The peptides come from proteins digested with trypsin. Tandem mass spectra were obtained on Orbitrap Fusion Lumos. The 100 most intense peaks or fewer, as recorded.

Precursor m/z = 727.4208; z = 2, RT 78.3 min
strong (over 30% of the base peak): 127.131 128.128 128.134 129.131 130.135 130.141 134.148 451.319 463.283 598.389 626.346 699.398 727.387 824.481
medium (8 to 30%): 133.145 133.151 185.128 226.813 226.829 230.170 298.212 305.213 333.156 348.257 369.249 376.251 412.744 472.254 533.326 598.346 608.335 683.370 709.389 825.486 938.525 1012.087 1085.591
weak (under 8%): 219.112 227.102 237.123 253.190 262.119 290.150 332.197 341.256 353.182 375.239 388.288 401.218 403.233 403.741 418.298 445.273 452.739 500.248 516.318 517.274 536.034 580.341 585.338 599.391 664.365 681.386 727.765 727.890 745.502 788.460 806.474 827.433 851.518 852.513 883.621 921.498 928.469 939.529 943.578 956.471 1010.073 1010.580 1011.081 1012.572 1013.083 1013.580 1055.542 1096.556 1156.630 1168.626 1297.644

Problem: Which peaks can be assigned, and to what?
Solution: 824.481 [y4] | 128.128 [reporter] | 129.131 [reporter] | 130.135 [reporter] | 130.141 [reporter] | 127.131 [reporter] | 134.148 [reporter] | 451.319 [y1] | 128.134 [reporter] | 598.389 [y2] | 298.212 [b3] | 133.145 [reporter] | 185.128 [b2] | 133.151 [reporter] | 938.525 [y5] | 305.213 [tag ion] | 369.249 [b4] | 1085.591 [y6] | 333.156 [internal-AFN] | 825.486 [y4 isotope] | 219.112 [internal-AF] | 921.498 [y5-NH3] | 332.197 [internal-IAF] | 262.119 [internal-FN] | 227.102 [internal-PE] | 1156.630 [y7] | 806.474 [y4-H2O] | 599.391 [y2 isotope] | 939.529 [y5 isotope] | 516.318 [b5] | 341.256 [a4]

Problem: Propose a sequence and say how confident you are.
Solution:
  ALIAFNPEFK[TMTpro] (very strong)

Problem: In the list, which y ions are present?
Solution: y1, y2, y4, y5, y6 and y7.

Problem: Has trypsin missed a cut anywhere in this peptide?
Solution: Missed cleavages: none.

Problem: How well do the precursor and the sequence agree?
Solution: The error is -2.1 ppm relative to the theoretical m/z of 727.4223.